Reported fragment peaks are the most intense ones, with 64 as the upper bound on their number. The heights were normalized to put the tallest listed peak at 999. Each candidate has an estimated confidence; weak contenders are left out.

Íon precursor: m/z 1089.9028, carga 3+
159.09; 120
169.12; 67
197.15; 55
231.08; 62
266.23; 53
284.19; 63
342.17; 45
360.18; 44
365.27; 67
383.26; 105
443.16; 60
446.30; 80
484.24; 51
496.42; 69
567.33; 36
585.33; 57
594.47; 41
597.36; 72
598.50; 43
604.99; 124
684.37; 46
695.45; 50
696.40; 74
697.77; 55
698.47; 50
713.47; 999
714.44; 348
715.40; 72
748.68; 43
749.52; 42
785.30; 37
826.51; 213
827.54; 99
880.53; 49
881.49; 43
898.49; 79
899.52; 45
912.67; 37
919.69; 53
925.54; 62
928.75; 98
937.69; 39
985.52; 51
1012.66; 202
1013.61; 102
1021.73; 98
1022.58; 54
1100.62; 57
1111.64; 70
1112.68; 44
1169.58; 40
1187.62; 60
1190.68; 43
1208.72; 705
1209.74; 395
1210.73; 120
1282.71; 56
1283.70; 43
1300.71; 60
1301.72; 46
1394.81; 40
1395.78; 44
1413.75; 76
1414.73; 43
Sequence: AFHQLSTLSDSLLTEETWPVSVIPGLGNQK
Assignment confidence: 99%
Calculated monoisotopic mass: 3266.6823 Da
Precursor error: +1.3 ppm
Protein match: Centrosome-associated protein ALMS1 (Alms1, Q8K4E0)
Residues: 512-541
Stretches of unproven order: A1-Q4, T14-T17, P24-L26, G27-K30
Fragment assignments: 159.09 (immonium W); 446.30 (y4); 484.24 (b4); 594.47 (b11^2); 597.36 (b5); 604.99 (y12^2); 684.37 (b6); 695.45 (y7-H2O); 696.40 (y7-NH3); 713.47 (y7); 714.44 (y7 13C); 785.30 (b7); 826.51 (y8); 827.54 (y8 13C); 880.53 (b8-H2O); 898.49 (b8); 899.52 (b8 13C); 925.54 (y9); 937.69 (b17^2); 985.52 (b9); 1012.66 (y10); 1013.61 (y10 13C); 1021.73 (b18-H2O^2); 1100.62 (b10); 1111.64 (y11); 1112.68 (y11 13C); 1169.58 (b11-H2O); 1187.62 (b11); 1190.68 (y12-H2O); 1208.72 (y12); 1209.74 (y12 13C); 1282.71 (b12-H2O); 1300.71 (b12); 1301.72 (b12 13C); 1394.81 (y13); 1395.78 (b13-H2O); 1413.75 (b13); 1414.73 (b13 13C)

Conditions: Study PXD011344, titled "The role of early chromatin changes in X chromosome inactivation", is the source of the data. The analysed material came from Mus musculus. The sample: strain: TX1072 female embryonic stem cell line or derived clone; material: embryonic stem cell nuclear extract; extract: anti-FLAG immunoprecipitation, on-bead digest. Enzymatic digestion was performed using trypsin. Instrument: Orbitrap Fusion, HCD. Fragment m/z values are accurate only to about 0.5.